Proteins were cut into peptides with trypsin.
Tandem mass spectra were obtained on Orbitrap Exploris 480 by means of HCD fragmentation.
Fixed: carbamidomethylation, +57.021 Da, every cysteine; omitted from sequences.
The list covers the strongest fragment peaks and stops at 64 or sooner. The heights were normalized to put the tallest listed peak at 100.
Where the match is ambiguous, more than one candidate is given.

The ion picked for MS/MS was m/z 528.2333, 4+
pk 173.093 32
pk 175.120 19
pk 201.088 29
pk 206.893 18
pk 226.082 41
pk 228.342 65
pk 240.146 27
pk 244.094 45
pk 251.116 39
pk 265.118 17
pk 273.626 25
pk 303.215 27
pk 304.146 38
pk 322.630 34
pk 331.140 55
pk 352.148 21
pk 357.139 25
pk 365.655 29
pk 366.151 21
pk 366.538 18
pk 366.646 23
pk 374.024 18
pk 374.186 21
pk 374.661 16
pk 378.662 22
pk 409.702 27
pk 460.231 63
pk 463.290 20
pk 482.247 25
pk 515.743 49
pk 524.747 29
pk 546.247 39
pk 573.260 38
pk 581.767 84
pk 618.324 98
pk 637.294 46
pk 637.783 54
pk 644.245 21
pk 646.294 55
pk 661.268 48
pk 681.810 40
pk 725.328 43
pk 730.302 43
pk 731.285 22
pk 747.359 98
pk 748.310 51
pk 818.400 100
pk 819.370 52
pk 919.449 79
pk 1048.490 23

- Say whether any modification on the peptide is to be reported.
  Affirmative: oxidation on M2.

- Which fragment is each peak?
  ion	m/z
y7	818.40
y6	747.36
y5	618.32
y10^2+	581.77
y8	919.45
y8^2+	460.23
y11^2+	646.29
b5^2+	331.14
y11-NH3^2+	637.78
b6	748.31
y9-H2O^2+	515.74
b5	661.27
y11-H2O^2+	637.29
int(EN)	244.09
y13^2+	725.33
b6-H2O	730.30
int(EN-H2O)	226.08
y12^2+	681.81
b4	546.25
y10-NH3^2+	573.26
b2	304.15
b5-NH3^2+	322.63
int(TA)	173.09
b6-H2O^2+	365.66
int(AE)	201.09
y9^2+	524.75
y2	303.22
b2-CH4SO	240.15
y7^2+	409.70
b4^2+	273.63
b4-CH4SO	482.25
y9	1048.49
b6-NH3	731.29
b5-NH3	644.25
y6^2+	374.19
y1	175.12
b4-NH3^2+	265.12
b6^2+	374.66

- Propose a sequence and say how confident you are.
  * RM[Oxidation]QNDSAENETAEGEEKR (high, 99%)